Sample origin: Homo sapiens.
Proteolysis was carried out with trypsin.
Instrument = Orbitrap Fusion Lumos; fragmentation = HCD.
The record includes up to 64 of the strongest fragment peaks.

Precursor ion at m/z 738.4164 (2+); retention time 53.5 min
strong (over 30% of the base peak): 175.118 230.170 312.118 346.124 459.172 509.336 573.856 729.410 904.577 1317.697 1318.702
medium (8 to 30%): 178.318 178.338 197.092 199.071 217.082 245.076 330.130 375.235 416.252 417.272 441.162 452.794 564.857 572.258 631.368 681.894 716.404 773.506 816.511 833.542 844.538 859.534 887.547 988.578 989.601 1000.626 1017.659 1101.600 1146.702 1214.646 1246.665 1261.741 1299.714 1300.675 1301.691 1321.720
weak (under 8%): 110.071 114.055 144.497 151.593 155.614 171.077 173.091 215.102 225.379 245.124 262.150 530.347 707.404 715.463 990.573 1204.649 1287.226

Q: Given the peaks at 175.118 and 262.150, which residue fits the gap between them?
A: A difference of 87.032 is observed; it matches serine (S), residue mass 87.032.

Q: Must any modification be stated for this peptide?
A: Yes. Modification list: acetylation on the N-terminus and a TMT 6/10/11-plex tag on K8.

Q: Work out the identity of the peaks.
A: y1 +R = 175.118 | y2 +S = 262.150 | y3 +L = 375.235 | y5 +TK[TMT6plex] = 833.542 | y5^2 = 417.272 | y6 +A = 904.577 | y6^2 = 452.794 | y7 +L = 1017.659 | y7^2 = 509.336 | y8 +E = 1146.702 | y8^2 = 573.856 | y9 +D = 1261.741 | y9^2 = 631.368 | y10^2 +T = 681.894 | b1 +[Acetyl]-A = 114.055 | b2 +T = 215.102 | b3 +D = 330.130 | b4 +E = 459.172 | b5 +L = 572.258 | b8 +ATK[TMT6plex] = 1101.600 | y2-17 = 245.124 | y4-17 = 715.463 | y5-17 = 816.511 | y6-17 = 887.547 | y7-17 = 1000.626 | y8-18^2 = 564.857 | b2-18 = 197.092 | b3-18 = 312.118 | b4-18 = 441.162 | precursor-18^2 = 729.410 | internal AT = 173.091 | internal TD-18 = 199.071 | internal TD = 217.082 | internal DE = 245.076 | internal TDE = 346.124 | internal ATK[TMT6plex] = 530.347 | intact tag = 230.170

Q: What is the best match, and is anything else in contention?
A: [Acetyl]-ATDELATK[TMT6plex]LSR, 99%

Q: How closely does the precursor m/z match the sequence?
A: The theoretical value, m/z 738.4170, yields a relative error of -0.8 ppm.

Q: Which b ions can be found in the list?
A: b1, b2, b3, b4, b5 and b8.

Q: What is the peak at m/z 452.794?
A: Ion y6^2 is the peak at m/z 452.794: the last 6 residues (ATKLSR), charge 2+.

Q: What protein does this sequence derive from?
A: EF-hand domain-containing protein D2 (EFHD2, Q96C19), residues 2 to 12.